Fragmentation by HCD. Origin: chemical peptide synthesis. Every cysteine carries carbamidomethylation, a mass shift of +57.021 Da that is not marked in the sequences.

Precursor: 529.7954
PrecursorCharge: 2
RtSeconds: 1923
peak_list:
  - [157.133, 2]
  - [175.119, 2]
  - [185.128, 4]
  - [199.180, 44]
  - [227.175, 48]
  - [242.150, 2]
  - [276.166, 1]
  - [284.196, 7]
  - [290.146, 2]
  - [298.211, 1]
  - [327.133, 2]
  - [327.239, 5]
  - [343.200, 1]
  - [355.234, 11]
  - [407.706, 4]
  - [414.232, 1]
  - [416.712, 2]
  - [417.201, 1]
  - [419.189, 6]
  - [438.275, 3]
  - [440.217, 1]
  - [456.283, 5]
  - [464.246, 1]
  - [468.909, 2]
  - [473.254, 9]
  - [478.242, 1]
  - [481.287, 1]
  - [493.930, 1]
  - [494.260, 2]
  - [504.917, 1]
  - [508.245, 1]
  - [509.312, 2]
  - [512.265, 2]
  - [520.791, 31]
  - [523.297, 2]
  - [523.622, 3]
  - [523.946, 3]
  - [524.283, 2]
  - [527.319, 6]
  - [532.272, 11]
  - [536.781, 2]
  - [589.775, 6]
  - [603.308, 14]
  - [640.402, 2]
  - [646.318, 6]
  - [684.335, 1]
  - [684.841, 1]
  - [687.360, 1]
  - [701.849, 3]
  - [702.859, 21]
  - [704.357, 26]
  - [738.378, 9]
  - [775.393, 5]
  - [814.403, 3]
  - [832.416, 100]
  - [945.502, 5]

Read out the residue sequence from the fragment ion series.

The neutral mass of the precursor (m/z 529.7954, 2+) is 1057.576 Da.

y-ion ladder, read starting at the C-terminus, from H2O plus a proton (19.018):
y1 175.119: +156.101 = R
y2 290.146: +115.027 = D
y3 419.189: +129.043 = E
y4 532.272: +113.083 = L/I
y5 603.308: +71.036 = A
y6 704.357: +101.049 = T
y7 775.393: +71.036 = A
y8 832.416: +57.023 = G
y9 945.502: +113.086 = L/I
Last y ion to whole peptide (MH+): 113.08 = L/I

b series | from N-terminus | start H+ (1.007):
b2 227.175: +226.168 = a gap consistent with L/I + L/I
b3 284.196: +57.021 = G
b4 355.234: +71.038 = A
b5 456.283: +101.049 = T
b6 527.319: +71.036 = A
b7 640.402: +113.083 = L/I
Last b ion to MH+ minus water: 400.17 = a gap, left open

matched_peptide = LLGATAIEDR; calculated_mass = 1057.577 Da. Caveat: nothing in these steps tells L from I.

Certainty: confident
Assigned peaks:
157.133	internal-AI-CO
175.119	y1
185.128	internal-AI
199.180	a2
227.175	b2
242.150	internal-LGA
284.196	b3
290.146	y2
327.239	a4
343.200	internal-LGAT
355.234	b4
407.706	y8-H2O²⁺
416.712	y8²⁺
419.189	y3
438.275	b5-H2O
456.283	b5
464.246	y9-H2O²⁺
473.254	y9²⁺
509.312	b6-H2O
520.791	p-H2O²⁺
527.319	b6
532.272	y4
603.308	y5
640.402	b7
704.357	y6
775.393	y7
814.403	y8-H2O
832.416	y8
945.502	y9